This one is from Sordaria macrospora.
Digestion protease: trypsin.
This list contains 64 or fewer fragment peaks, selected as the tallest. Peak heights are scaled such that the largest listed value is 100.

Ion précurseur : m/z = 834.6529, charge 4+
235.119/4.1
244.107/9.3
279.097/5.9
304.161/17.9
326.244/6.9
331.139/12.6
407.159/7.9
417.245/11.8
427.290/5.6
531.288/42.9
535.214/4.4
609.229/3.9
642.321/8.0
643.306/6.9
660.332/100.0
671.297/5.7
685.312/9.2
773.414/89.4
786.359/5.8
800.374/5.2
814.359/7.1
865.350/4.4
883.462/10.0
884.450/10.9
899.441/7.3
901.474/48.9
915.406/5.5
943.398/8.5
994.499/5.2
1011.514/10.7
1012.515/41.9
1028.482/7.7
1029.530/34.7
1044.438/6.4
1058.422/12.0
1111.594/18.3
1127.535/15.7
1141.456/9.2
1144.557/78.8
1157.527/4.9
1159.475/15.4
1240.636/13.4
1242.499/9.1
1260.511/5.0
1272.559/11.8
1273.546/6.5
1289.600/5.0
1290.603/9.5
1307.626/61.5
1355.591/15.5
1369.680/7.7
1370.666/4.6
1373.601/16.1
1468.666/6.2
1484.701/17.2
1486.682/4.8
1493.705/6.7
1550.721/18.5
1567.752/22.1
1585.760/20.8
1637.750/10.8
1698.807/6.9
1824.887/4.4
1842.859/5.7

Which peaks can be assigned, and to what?
304.161,y2+ +ER
417.245,y3+ +L
531.288,y4+ +N
660.332,y5+ +E
773.414,y6+ +I
901.474,y7+ +Q
1029.530,y8+ +Q
1144.557,y9+ +D
1307.626,y10+ +Y
1493.705,y11+ +W
1550.721,y12+ +G
1637.750,y13+ +S
326.244,b3+ +VLL
427.290,b4+ +T
1111.594,b10+
1240.636,b11+ +E
1369.680,b12+ +E
1484.701,b13+ +D
1585.760,b14+ +T
642.321,y5-H2O+
643.306,y5-NH3+
883.462,y7-H2O+
884.450,y7-NH3+
1011.514,y8-H2O+
1127.535,y9-NH3+
1289.600,y10-H2O+
1290.603,y10-NH3+
1567.752,b14-H2O+
1824.887,b17-H2O+
235.119,int. PH
244.107,int. GW
279.097,int. YD
331.139,int. SGW
535.214,int. YDQQ
685.312,int. PHMGYV

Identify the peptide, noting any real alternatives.
VLLTPHMGYVEEDTLSGWYDQQIENLER 99%

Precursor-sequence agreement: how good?
Taking 834.6527 as the calculated m/z, the error equals +0.3 ppm.

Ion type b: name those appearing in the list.
b3, b4, b10, b11, b12, b13 and b14.